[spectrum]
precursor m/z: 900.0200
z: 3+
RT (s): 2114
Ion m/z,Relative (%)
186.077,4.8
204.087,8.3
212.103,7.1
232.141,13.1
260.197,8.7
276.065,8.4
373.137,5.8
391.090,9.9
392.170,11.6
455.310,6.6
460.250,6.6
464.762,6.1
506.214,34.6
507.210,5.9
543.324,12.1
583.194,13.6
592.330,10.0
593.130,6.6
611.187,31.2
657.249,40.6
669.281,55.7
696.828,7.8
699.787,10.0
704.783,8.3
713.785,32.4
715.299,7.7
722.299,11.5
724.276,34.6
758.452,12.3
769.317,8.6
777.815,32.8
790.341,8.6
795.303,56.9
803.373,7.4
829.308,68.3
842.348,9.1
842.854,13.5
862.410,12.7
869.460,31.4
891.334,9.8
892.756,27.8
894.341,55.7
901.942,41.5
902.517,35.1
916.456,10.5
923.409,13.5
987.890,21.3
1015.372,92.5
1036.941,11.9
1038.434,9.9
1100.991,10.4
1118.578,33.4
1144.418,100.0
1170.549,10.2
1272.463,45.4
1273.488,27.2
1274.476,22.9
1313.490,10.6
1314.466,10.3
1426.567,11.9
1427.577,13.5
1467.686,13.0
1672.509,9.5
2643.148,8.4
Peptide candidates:
1. C(pyrocam)GESGHLAKDC(cam)DLQEDAC(cam)YNC(cam)GR (confidence 0.70)
Annotation: y2 (232.14), y3 (392.17), y4 (506.21), y5 (669.28), y6 (829.31), y8 (1015.37), y9 (1144.42), y10 (1272.46), y16++ (987.89), b6 (611.19), b7 (724.28), b8 (795.30), b9 (923.41), b10 (1038.43), b12 (1313.49), b12++ (657.25), b13 (1426.57), b13++ (713.79), b14++ (777.82), b15++ (842.35), b13-H2O++ (704.78), b14-NH3++ (769.32), b16-NH3++ (891.33), a6 (583.19), precursor-NH3+++ (894.34), DC(cam) internal (276.07), QED internal (373.14), DC(cam)D internal (391.09), b15++ M+1 (842.85), b13 M+1 (1427.58)

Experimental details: Species: Homo sapiens. Conditions of this sample: health: colorectal cancer. Proteins were cut into peptides with trypsin. For these measurements the instrument was Q Exactive and fragmentation was done by HCD.